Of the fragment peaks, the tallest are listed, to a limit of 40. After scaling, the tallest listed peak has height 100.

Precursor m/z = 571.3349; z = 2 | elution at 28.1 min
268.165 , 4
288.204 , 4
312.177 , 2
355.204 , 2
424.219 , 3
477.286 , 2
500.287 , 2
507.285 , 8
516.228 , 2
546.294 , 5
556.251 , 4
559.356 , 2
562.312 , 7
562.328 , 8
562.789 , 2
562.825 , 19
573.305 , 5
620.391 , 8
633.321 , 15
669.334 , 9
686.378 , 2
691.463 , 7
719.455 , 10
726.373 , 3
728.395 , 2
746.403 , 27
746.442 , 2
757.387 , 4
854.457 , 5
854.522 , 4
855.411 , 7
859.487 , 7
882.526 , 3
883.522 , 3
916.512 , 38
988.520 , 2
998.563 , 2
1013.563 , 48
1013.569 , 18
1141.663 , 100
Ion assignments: 268.165 -> internal PGI, 288.204 -> y2, 507.285 -> y9²⁺, 546.294 -> y4, 562.328 -> precursor-H2O²⁺, 562.825 -> precursor-NH3²⁺, 633.321 -> y5, 728.395 -> y6-H2O, 746.403 -> y6, 854.457 -> b8, 859.487 -> y7, 916.512 -> y8, 1013.563 -> y9, 1141.663 -> precursor
Interpretation: KPGILSEELR
Match probability: 99%
Runners-up: nothing close
Modifications: none; Theoretical neutral mass: 1140.6503 Da; Bond coverage: 7 of 9; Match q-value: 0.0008; Order taken from the database: L9-R10

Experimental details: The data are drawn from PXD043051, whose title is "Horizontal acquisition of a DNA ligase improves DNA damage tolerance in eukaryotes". The sample was obtained from Adineta vaga. Sample details: material: whole animal soluble protein extract. Protease used: trypsin. The spectra were recorded on timsTOF Pro.